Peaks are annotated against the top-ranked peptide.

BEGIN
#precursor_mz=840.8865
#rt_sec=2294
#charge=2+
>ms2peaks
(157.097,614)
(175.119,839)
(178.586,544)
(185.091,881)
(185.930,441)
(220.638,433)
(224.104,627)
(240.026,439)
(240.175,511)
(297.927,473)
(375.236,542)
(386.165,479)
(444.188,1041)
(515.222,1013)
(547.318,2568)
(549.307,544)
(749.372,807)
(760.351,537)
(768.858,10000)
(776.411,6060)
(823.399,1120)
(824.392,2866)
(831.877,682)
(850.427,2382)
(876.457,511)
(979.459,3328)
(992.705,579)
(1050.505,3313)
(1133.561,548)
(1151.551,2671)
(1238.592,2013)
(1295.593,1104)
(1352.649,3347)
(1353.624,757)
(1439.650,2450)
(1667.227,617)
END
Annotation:
y(1): 175.12
y(3): 375.24
y(5): 547.32
y(7): 749.37
y(8): 850.43
y(9): 979.46
y(10): 1050.51
y(11): 1151.55
y(12): 1238.59
y(13): 1295.59
y(14): 1352.65
y(15): 1439.65
y(16)^2: 768.86
b(5): 386.17
y(11)-H2O: 1133.56
y(16)-NH3^2: 760.35
b(3)-H2O: 224.10
prec-H2O^2: 831.88
int. SP-CO: 157.10
int. SP: 185.09
ID: GSPSGGSTAETSDTASIR (high, 99%)
PTMs: none | Elemental formula: C65H109N21O31 | Theoretical neutral mass: 1679.7598 Da | Mass error: -0.8 ppm | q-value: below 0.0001 | From protein: NHS-like protein 3 (Nhsl3, A2A7S8) | Residues: 401-418 | Taxon: Mus musculus | Measured neutral mass: 1679.758 Da

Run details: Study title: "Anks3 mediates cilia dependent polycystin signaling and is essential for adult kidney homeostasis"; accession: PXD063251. The material is from Mus musculus. Experimental condition: strain: Pkd1 flox/flox; Pax8rtTA; TetOCre; material: primary kidney cell culture; extract: anti-Anks3 immunoprecipitate, 75 kDa gel band. Protease: trypsin. Analysis was carried out on Q Exactive Plus.